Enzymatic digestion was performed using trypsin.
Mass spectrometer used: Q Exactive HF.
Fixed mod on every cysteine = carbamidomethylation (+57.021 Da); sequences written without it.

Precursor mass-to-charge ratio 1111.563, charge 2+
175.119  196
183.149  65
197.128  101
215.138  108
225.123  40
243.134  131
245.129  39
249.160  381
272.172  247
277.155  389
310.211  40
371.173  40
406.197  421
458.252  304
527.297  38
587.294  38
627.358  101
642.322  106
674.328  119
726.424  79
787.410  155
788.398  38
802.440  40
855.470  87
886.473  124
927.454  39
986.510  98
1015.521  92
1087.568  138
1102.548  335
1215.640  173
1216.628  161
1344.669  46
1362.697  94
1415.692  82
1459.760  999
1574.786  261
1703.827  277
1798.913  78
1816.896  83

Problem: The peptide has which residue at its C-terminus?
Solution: Arginine [R].

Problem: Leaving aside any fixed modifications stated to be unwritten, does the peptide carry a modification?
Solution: Modifications to report: none.

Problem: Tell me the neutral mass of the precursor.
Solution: 2221.111 Da [(m/z − 1.00728) × 2].

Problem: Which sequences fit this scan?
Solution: YLEIEDPFLSEVLSEPWR 90%

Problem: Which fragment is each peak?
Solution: y12 (1459.760), b3 (406.197), b2 (277.155), a2 (249.160), y9 (1102.548), y3 (458.252), y14 (1703.827), y13 (1574.786), y1 (175.119), y10 (1215.640), y6 (787.410), int. LE (243.134), y7 (886.473), y5 (674.328), int. LE-CO (215.138), y11 (1362.697), y8 (1015.521), y15-H2O (1798.913), int. LE-H2O (225.123), int. PF (245.129), y4 (587.294)

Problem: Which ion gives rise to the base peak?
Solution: The identity of the m/z 1459.760 peak is y12: the last 12 residues (PFLSEVLSEPWR), charge 1+.

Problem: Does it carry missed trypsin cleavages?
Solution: Zero.

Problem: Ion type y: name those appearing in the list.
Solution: y1, y3, y4, y5, y6, y7, y8, y9, y10, y11, y12, y13 and y14.